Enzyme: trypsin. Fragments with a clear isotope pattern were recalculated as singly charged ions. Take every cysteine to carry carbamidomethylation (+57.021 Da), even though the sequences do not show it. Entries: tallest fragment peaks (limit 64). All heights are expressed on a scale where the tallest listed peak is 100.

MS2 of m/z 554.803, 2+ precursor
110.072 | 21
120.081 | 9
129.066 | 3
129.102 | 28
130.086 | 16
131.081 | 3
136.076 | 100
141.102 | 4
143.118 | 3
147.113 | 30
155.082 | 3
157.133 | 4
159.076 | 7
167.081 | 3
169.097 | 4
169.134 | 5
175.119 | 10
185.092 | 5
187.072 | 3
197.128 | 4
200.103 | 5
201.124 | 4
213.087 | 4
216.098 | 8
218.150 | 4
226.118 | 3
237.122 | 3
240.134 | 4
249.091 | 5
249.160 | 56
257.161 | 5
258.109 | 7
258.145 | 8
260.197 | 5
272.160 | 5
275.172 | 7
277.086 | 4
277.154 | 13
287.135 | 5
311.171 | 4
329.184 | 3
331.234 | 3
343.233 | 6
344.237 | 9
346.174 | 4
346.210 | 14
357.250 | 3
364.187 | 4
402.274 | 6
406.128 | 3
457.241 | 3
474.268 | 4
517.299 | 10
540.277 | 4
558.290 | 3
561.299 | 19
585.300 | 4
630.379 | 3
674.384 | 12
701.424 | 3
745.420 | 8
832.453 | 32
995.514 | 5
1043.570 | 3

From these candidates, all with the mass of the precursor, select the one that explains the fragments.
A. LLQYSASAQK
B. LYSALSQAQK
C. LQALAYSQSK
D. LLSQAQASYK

B
Matches (b and y ions) = 4 for A, 11 for B, 2 for C and 2 for D.

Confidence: very high, 99%
Labelled peaks:
| m/z | ion |
|---|---|
| 129.102 | y1-H2O |
| 130.086 | y1-NH3 |
| 131.081 | int. SA-CO |
| 136.076 | immonium Y |
| 147.113 | y1 |
| 159.076 | int. SA |
| 200.103 | int. QA |
| 201.124 | int. LS |
| 216.098 | int. SQ |
| 249.160 | a2 |
| 257.161 | y2-H2O |
| 258.145 | y2-NH3 |
| 272.160 | int. SAL |
| 275.172 | y2 |
| 277.154 | b2 |
| 287.135 | int. SQA |
| 329.184 | y3-NH3 |
| 346.174 | b3-H2O |
| 346.210 | y3 |
| 364.187 | b3 |
| 457.241 | y4-NH3 |
| 474.268 | y4 |
| 561.299 | y5 |
| 674.384 | y6 |
| 745.420 | y7 |
| 832.453 | y8 |
| 995.514 | y9 |